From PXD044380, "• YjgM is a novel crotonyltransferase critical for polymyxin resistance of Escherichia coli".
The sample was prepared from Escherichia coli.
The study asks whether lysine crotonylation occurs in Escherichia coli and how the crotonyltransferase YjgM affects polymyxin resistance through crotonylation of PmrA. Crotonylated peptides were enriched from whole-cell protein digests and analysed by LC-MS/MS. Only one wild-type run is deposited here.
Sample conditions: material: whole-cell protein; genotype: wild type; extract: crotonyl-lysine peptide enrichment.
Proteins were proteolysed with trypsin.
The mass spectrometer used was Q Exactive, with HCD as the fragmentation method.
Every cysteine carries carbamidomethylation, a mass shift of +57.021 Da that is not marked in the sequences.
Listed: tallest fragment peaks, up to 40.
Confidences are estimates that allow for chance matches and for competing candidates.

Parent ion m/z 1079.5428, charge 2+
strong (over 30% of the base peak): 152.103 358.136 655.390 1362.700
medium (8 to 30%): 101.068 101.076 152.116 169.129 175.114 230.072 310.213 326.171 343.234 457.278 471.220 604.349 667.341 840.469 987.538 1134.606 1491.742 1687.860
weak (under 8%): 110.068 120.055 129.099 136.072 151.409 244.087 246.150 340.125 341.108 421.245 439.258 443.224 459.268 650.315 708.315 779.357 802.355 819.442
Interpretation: NDQLK[Crotonyl]EPMFFGQPVNVAR
Reliability: 0.99
Chemical formula: C97H148N26O28S
Monoisotopic mass: 2157.0677 Da
Explained intensity: 65%
From protein: Ribonucleoside-diphosphate reductase 1 subunit beta (nrdB, P69925)
Residues: 11-28
Measured neutral mass: 2157.071 Da
Peaks accounted for:
internal-LK[Crotonyl]	310.21
internal-K[Crotonyl]E	326.17
b3-H2O	340.13
b3-NH3	341.11
b3	358.14
internal-LK[Crotonyl]E-H2O	421.25
internal-LK[Crotonyl]E	439.26
a4	443.22
y4	459.27
b4	471.22
b5-NH3	650.32
y6	655.39
b5	667.34
internal-PMFFGQ	708.32
b6-NH3	779.36
y8	840.47
y9	987.54
y10	1134.61
y12	1362.70
y13	1491.74
y14	1687.86